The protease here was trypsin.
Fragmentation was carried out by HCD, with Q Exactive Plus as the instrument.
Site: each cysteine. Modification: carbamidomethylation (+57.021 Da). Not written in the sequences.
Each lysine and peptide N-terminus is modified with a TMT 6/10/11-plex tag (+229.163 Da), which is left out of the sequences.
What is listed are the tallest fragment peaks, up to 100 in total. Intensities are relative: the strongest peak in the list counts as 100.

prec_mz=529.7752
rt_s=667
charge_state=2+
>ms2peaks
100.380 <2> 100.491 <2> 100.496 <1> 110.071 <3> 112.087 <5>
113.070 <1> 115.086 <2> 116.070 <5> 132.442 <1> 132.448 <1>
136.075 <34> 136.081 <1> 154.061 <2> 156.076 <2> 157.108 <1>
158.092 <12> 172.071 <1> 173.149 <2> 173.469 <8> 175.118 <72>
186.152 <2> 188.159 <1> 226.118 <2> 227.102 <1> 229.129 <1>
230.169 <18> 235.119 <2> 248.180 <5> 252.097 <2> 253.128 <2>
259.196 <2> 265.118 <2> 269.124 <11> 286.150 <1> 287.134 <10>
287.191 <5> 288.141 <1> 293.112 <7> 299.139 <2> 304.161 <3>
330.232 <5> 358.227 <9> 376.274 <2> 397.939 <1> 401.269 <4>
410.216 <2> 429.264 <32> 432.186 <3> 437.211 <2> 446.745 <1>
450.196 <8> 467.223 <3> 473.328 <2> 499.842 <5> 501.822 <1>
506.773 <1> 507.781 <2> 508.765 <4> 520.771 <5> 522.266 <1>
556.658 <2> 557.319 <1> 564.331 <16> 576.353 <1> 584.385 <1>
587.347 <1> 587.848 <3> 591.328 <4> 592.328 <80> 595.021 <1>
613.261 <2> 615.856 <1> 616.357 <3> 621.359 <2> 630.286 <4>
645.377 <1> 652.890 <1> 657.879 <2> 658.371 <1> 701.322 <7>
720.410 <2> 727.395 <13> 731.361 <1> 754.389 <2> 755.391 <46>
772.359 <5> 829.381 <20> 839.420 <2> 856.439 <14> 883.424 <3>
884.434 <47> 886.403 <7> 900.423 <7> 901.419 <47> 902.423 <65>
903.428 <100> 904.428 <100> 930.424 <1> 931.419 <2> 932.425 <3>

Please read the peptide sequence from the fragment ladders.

Precursor: m/z 529.7752; charge: 2+; neutral mass: 1057.536 Da.

Reading from the C-terminal end, the y series starts at water plus a proton (19.018):
y1 175.118: +156.100 = R
y2 304.161: +129.043 = E
y3 467.223: +163.062 = Y
y4 630.286: +163.063 = Y
y5 701.322: +71.036 = A
y6 772.359: +71.037 = A
Last y -> MH+ (whole peptide): 286.18 = G with the terminal +229.16

b ladder as read from the N-terminus, with a proton (1.007) as the base:
b1 287.191: +286.184 = G with the terminal +229.16
b2 358.227: +71.036 = A
b3 429.264: +71.037 = A
b4 592.328: +163.064 = Y
b5 755.391: +163.063 = Y
b6 884.434: +129.043 = E
Last b ion to MH+ minus water: 156.10 = R

The match is the peptide GAAYYER. Its calculated mass is 1057.540 Da.

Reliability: near certain
Ions assigned: imm(R-NH3) 112.087, imm(Y) 136.075, y1-H2O 157.108, y1-NH3 158.092, y1 175.118, tag ion 230.169, a1 259.196, internal-YE-CO 265.118, y2-H2O 286.150, y2-NH3 287.134, b1 287.191, internal-YE 293.112, y2 304.161, a2 330.232, b2 358.227, a3 401.269, b3 429.264, y3-NH3 450.196, y3 467.223, prec-H2O++ 520.771, a4 564.331, b4 592.328, y4-NH3 613.261, y4 630.286, y5 701.322, a5 727.395, b5 755.391, y6 772.359, a6 856.439, b6 884.434